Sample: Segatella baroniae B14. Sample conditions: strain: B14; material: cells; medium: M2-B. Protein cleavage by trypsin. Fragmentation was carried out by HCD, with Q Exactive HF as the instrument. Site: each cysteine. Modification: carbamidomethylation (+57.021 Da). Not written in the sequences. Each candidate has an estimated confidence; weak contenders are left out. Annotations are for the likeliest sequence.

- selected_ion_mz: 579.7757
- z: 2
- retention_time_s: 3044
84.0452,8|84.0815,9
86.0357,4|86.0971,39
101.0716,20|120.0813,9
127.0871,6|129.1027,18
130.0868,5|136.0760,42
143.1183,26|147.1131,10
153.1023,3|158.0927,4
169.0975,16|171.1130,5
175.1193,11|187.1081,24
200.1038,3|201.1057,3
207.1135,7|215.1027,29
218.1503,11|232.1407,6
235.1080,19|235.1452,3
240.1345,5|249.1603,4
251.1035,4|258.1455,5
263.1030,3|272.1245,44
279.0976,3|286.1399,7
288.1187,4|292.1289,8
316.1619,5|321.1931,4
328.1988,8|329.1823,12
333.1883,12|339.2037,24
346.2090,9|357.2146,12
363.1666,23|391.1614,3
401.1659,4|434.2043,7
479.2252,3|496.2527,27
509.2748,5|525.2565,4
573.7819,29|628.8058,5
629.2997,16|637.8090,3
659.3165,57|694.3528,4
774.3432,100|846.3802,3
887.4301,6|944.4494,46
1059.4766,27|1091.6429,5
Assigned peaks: 175.1193 y1, 232.1407 y2, 333.1883 y3, 496.2527 y4, 659.3165 y5, 774.3432 y6, 887.4301 y7, 944.4494 y8, 1059.4766 y9, 215.1027 b2, 272.1245 b3, 158.0927 y1-NH3, 316.1619 y3-NH3, 479.2252 y4-NH3, 187.1081 a2, 143.1183 int GI-CO, 171.1130 int GI, 251.1035 int DY-CO, 279.0976 int DY, 286.1399 int DGI, 401.1659 int DGID, 86.0971 immonium L/I, 136.0760 immonium Y
Best match: VDGIDYYTGR
Estimated probability: 99%
Calculated monoisotopic mass: 1157.5353 Da
Backbone bonds with an ion: 9 of 9
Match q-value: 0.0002
Protein: Pectate lyase (PBR_0608, D8DZK2)